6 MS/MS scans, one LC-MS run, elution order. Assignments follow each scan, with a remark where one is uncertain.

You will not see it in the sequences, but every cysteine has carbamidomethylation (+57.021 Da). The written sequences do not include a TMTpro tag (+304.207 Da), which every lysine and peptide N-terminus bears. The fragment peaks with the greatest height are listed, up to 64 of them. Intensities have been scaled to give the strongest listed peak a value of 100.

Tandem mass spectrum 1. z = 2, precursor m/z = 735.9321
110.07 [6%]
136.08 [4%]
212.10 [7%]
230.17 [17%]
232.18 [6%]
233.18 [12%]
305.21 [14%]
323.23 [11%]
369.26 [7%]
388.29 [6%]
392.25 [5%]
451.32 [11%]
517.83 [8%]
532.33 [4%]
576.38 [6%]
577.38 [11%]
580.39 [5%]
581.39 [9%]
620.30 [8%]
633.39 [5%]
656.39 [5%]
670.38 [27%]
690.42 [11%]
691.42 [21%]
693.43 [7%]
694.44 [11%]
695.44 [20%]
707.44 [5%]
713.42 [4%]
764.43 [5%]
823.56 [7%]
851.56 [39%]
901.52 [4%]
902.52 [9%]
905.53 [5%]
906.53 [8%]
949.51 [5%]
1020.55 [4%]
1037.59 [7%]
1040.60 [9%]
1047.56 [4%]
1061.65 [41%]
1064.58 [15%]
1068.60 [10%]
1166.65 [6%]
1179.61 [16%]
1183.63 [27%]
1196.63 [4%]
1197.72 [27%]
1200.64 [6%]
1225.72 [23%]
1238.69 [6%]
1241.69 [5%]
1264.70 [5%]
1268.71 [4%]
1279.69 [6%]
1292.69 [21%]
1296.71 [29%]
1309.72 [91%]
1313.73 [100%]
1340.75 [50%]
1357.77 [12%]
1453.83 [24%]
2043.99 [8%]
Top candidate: SIQMANAK [more likely than not, 65%]
Assignments: 305.21 = cleaved tag, 451.32 = y_1, 764.43 = b_4, 392.25 = b_1, 633.39 = b_3, 949.51 = b_6, 707.44 = y_4, 1020.55 = b_7

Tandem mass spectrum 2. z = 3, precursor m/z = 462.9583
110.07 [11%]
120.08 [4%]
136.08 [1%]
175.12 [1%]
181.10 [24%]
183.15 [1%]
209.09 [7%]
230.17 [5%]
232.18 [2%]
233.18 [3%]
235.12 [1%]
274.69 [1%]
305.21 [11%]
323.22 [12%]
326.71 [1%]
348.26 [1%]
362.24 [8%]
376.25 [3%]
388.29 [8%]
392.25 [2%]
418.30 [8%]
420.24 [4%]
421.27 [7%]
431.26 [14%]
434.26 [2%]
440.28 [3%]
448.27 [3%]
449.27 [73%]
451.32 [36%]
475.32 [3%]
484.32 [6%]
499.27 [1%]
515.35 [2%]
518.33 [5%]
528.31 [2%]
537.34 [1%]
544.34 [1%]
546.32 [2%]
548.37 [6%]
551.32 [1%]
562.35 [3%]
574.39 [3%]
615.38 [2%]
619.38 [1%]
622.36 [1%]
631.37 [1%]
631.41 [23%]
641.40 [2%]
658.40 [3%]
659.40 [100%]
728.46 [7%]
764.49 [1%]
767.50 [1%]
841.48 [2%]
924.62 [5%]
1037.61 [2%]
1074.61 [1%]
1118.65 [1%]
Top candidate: GSPLPT(-h2o)PK [highly likely, 90%]
Assignments: 659.40 = b_4, 449.27 = b_2, 451.32 = y_1, 181.10 = PT(-h2o) internal, 631.41 = y_3, 431.26 = b_2-H2O, 305.21 = cleaved tag, 362.24 = b_1, 728.46 = y_4, 421.27 = y_5²⁺, 548.37 = y_2, 518.33 = a_3, 528.31 = b_3-H2O, 641.40 = b_4-H2O, 546.32 = b_3, 274.69 = y_2²⁺

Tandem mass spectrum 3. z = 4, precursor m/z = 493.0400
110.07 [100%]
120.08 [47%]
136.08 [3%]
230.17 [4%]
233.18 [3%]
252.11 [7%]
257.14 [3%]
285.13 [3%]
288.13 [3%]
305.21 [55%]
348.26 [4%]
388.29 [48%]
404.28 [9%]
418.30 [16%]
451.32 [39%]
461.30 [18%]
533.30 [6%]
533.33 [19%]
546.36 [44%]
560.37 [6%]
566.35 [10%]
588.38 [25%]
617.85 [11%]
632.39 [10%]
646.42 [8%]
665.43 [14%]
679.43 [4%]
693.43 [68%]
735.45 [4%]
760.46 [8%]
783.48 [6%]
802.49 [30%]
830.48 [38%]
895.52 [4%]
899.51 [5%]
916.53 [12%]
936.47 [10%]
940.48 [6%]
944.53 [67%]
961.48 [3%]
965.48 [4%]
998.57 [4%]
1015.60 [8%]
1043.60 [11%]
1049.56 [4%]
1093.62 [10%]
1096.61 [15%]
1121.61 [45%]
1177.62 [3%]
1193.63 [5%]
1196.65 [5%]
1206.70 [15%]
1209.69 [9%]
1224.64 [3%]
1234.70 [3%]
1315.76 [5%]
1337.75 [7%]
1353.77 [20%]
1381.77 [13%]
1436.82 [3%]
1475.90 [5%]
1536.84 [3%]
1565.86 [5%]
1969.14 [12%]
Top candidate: VEVQLPELFHK with a sodium ion in place of a proton (+21.982 Da); the site is not settled [highly likely, 90%]
Assignments: 110.07 = imm H, 305.21 = cleaved tag, 120.08 = imm F, 1121.61 = b_7, 451.32 = y_1, 588.38 = y_2, 1353.77 = a_9, 533.33 = b_2, 1206.70 = a_8, 1096.61 = y_6, 1381.77 = b_9, 1969.14 = precursor, 632.39 = b_3, 1093.62 = a_7, 404.28 = b_1, 1209.69 = y_7, 760.46 = b_4, 1337.75 = y_8, 1565.86 = y_10, 735.45 = y_3, 1436.82 = y_9, 1234.70 = b_8

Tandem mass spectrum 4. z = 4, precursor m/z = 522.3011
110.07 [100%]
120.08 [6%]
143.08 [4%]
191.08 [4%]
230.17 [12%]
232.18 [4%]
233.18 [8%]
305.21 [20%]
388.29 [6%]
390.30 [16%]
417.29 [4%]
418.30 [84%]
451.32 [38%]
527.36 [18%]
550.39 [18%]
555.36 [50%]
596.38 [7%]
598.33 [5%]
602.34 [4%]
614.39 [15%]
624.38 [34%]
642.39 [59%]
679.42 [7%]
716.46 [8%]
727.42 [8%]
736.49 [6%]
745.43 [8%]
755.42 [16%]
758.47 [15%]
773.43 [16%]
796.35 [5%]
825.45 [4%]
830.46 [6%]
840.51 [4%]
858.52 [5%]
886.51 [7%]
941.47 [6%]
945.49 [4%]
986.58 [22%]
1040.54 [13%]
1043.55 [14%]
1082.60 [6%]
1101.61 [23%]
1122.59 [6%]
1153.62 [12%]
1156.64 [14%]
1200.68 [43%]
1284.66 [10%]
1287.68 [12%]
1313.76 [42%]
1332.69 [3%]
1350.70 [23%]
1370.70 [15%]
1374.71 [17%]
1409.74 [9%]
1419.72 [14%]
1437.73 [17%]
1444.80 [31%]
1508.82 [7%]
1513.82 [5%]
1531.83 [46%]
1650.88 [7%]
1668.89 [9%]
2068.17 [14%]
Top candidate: LHSMIVDLDSVVK with a sodium ion in place of a proton (+21.982 Da) (unlocalised) [highly likely, 90%]
Assignments: 110.07 = imm H, 418.30 = b_1, 642.39 = b_3, 555.36 = b_2, 1531.83 = y_11, 1200.68 = y_8, 1313.76 = y_9, 451.32 = y_1, 624.38 = b_3-H2O, 1444.80 = y_10, 1101.61 = y_7, 1350.70 = b_9, 986.58 = y_6, 305.21 = cleaved tag, 550.39 = y_2, 527.36 = a_2, 1437.73 = b_10, 773.43 = b_4, 390.30 = a_1, 755.42 = b_4-H2O, 614.39 = a_3, 1419.72 = b_10-H2O, 1668.89 = y_12, 1409.74 = a_10, 745.43 = a_4, 1650.88 = y_12-H2O, 886.51 = b_5, 736.49 = y_4, 1082.60 = b_7-H2O, 858.52 = a_5, 1513.82 = y_11-H2O, 1332.69 = b_9-H2O

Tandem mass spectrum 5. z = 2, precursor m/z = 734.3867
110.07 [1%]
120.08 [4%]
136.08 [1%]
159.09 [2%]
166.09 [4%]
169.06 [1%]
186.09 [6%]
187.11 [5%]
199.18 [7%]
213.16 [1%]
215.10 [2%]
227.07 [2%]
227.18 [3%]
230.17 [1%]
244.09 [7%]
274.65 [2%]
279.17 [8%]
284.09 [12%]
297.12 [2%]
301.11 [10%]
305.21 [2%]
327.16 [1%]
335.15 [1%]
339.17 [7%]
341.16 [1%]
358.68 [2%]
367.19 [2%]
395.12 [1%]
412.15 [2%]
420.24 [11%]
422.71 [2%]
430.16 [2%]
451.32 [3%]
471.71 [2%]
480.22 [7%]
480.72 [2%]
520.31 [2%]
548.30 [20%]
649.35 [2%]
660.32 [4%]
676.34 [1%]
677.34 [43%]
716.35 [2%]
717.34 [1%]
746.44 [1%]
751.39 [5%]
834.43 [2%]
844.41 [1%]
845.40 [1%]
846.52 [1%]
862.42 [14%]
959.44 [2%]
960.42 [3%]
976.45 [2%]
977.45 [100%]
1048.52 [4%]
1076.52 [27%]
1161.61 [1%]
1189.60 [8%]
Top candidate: DQEGQDVLLF [almost certain, 99%]
Assignments: 977.45 = b_6, 677.34 = b_3, 1076.52 = b_7, 548.30 = b_2, 862.42 = b_5, 420.24 = b_1, 301.11 = GQD internal, 279.17 = y_2, 1189.60 = b_8, 244.09 = QD internal, 199.18 = LL-CO internal, 186.09 = GQ internal, 187.11 = DV-CO internal, 660.32 = b_3-NH3, 1048.52 = y_9, 120.08 = imm F, 166.09 = y_1, 227.18 = LL internal, 960.42 = b_6-NH3, 649.35 = a_3, 716.35 = b_4-H2O, 430.16 = EGQD internal, 834.43 = a_5, 959.44 = b_6-H2O, 305.21 = cleaved tag, 215.10 = DV internal, 520.31 = a_2, 717.34 = b_4-NH3, 845.40 = b_5-NH3, 1161.61 = a_8, 213.16 = VL internal, 844.41 = b_5-H2O

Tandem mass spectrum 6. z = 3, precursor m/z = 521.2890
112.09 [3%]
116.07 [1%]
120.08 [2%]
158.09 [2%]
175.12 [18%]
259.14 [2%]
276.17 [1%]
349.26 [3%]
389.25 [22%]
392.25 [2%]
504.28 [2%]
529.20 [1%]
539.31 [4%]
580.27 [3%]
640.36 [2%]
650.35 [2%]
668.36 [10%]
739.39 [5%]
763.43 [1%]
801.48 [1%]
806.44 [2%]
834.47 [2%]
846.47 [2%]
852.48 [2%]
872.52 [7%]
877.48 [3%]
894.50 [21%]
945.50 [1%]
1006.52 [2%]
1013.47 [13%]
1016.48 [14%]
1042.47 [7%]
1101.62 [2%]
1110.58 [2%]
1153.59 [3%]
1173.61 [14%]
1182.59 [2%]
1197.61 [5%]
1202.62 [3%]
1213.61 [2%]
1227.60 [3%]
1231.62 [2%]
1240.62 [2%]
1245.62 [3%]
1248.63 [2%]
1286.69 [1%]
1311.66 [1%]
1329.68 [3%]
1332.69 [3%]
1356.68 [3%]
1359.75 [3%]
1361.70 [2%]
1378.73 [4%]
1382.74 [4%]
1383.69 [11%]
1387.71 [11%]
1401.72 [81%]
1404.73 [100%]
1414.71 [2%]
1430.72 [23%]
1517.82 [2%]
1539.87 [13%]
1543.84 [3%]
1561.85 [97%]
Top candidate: SFEALLADLTR, carrying a sodium ion in place of a proton (+21.982 Da) at an undetermined site [highly likely, 90%]
Assignments: 1561.85 = precursor, 389.25 = y_3, 894.50 = y_8, 175.12 = y_1, 1173.61 = b_8, 668.36 = b_3, 739.39 = b_4, 539.31 = b_2, 877.48 = y_8-NH3, 1153.59 = y_10-NH3, 580.27 = y_5-NH3, 112.09 = imm R-NH3, 392.25 = b_1, 1006.52 = y_9-NH3, 120.08 = imm F, 640.36 = a_3, 158.09 = y_1-NH3, 259.14 = y_2-NH3, 852.48 = b_5, 650.35 = b_3-H2O, 806.44 = y_7-NH3, 834.47 = b_5-H2O, 276.17 = y_2, 1286.69 = b_9

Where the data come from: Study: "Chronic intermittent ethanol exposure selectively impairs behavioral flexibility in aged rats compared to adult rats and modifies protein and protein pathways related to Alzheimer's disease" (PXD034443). The material is from Rattus norvegicus. Sample details: material: hippocampus; time: aged (70 weeks old at start); tmt mix: ethanol gavage and water gavage rats; fraction: 11. Protease: trypsin. Instrument = Q Exactive HF.